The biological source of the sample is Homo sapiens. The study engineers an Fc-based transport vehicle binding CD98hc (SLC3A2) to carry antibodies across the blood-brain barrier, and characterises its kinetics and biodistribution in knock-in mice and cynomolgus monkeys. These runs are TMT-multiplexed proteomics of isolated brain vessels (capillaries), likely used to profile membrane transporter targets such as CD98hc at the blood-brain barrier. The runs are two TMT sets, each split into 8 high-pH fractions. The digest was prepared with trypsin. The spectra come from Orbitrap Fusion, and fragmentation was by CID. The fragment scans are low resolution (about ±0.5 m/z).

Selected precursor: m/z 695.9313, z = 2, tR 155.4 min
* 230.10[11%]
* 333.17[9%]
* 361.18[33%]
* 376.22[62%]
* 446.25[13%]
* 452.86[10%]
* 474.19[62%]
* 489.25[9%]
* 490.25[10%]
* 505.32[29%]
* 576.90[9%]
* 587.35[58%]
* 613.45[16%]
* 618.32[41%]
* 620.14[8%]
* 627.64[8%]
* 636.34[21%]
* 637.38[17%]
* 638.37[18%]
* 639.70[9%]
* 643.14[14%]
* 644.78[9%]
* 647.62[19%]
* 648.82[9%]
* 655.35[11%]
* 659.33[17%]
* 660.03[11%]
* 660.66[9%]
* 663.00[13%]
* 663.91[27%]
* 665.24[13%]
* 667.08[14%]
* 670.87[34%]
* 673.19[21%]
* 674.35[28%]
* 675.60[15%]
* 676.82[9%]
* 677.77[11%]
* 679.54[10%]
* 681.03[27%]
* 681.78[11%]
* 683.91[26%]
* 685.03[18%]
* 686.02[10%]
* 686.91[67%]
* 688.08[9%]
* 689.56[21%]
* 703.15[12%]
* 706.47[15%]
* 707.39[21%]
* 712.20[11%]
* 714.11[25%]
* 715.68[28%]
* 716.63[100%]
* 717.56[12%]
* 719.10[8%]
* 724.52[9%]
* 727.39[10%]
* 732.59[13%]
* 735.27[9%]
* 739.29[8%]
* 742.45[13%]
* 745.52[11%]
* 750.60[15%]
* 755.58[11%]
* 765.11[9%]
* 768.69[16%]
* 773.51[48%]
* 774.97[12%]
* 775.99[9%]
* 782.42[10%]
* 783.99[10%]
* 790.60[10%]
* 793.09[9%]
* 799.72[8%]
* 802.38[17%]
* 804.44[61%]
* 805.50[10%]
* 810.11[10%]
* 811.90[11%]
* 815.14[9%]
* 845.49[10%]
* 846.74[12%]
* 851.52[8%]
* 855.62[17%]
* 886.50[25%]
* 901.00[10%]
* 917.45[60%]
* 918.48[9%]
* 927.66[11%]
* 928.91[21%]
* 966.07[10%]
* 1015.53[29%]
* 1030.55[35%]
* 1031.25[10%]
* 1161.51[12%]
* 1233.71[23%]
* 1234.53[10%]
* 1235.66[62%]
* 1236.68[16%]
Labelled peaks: 376.22 = y1, 505.32 = y2, 618.32 = y3, 804.44 = y4, 917.45 = y5, 1030.55 = y6, 361.18 = b1, 474.19 = b2, 587.35 = b3, 773.51 = b4, 886.50 = b5, 1015.53 = b6, 333.17 = a1, 446.25 = a2, 686.91 = precursor-H2O++, 805.50 = y4 isotope, 918.48 = y5 isotope
What it could be:
1. (tmt)-MIIWLEK(tmt)	0.99
Backbone bonds with an ion: 6 of 6 | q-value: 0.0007 | From protein: Transmembrane protein 245 (TMEM245, Q9H330) | Residues the ladder does not order: none